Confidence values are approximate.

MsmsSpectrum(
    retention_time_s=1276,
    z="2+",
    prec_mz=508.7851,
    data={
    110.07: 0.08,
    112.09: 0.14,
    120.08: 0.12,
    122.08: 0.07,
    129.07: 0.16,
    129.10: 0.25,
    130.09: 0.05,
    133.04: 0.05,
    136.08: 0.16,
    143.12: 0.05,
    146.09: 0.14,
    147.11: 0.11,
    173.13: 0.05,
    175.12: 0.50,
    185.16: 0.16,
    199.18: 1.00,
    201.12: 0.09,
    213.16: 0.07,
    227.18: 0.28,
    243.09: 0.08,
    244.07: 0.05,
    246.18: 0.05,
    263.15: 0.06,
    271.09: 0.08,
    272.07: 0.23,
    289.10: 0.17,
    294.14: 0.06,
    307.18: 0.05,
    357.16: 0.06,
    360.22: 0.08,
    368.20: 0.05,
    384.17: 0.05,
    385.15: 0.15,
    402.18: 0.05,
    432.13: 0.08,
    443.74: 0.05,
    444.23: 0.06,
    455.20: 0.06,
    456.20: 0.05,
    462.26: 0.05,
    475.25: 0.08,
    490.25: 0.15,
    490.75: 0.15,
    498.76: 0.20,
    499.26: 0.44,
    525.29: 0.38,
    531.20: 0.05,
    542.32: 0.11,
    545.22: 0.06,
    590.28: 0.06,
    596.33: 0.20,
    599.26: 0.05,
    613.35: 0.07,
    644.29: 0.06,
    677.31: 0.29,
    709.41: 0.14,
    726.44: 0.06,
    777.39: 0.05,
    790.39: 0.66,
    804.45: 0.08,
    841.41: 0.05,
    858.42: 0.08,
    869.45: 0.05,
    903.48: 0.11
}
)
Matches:
* IILSDDNVK (99%)
Molecular formula: C44H77N11O16
Monoisotopic mass: 1015.5550 Da
Intensity explained: 37%
Bond coverage: 8 of 8
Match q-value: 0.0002
Measured neutral mass: 1015.556 Da
Ions assigned:
129.10	y1-H2O
130.09	y1-NH3
147.11	y1
199.18	a2
227.18	b2
246.18	y2
360.22	y3
432.13	internal SDDN
475.25	y4
542.32	b5
590.28	y5
677.31	y6
790.39	y7
903.48	y8

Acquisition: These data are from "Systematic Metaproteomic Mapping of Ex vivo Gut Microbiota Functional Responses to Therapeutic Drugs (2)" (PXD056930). Ex vivo fecal microbiota cultured with drugs; proteins trypsin-digested; label-free nanoLC-MS/MS on C18 tip column, 1 h gradient, Orbitrap Exploris 480, DDA top-15 HCD. Experimental condition: organism: human gut metagenome; material: feces (ex vivo cultured gut microbiota). Proteolysis: trypsin. The peptide ions were fragmented by HCD; the mass spectrometer was Orbitrap Exploris 480.